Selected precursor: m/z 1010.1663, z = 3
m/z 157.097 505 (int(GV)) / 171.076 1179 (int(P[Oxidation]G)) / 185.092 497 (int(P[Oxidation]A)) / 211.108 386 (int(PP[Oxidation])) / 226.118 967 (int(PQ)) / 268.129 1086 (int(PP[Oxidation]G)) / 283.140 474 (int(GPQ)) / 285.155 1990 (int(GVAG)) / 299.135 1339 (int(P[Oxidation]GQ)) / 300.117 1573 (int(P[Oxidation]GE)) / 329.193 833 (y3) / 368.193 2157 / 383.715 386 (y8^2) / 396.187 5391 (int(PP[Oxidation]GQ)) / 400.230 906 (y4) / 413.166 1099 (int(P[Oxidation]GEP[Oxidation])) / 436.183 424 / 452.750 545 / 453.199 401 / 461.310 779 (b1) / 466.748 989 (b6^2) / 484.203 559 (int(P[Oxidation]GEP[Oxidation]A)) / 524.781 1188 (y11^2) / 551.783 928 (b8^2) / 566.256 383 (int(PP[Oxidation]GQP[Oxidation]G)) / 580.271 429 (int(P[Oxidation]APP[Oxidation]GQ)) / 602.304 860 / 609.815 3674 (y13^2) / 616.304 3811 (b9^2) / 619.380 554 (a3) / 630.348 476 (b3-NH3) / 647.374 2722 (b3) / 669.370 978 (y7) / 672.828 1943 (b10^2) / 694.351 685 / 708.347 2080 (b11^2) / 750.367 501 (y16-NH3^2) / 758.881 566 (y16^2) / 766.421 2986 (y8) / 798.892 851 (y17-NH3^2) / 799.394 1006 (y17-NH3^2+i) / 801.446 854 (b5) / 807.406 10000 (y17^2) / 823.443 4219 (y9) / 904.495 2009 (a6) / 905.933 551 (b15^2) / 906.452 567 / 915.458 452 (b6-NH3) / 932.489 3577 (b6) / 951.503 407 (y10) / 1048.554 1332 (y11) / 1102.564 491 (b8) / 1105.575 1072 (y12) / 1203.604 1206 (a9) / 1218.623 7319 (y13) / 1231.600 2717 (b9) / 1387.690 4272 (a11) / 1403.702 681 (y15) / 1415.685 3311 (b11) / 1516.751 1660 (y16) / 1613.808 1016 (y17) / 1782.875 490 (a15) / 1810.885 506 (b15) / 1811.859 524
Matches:
- [iTRAQ8plex]-RGEPGMP[Oxidation]GEP[Oxidation]APP[Oxidation]GQP[Oxidation]GPQGPP[Oxidation]GVAGPR, probability 75%
Measured neutral mass: 3027.477 Da

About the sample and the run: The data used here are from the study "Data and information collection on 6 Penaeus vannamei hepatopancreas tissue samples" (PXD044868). Sample from Penaeus vannamei. Recorded for this sample: material: hepatopancreas; treatment: white spot syndrome virus infection; time: 12 h post infection. Proteolytic enzyme: trypsin. Data acquired on Q Exactive HF.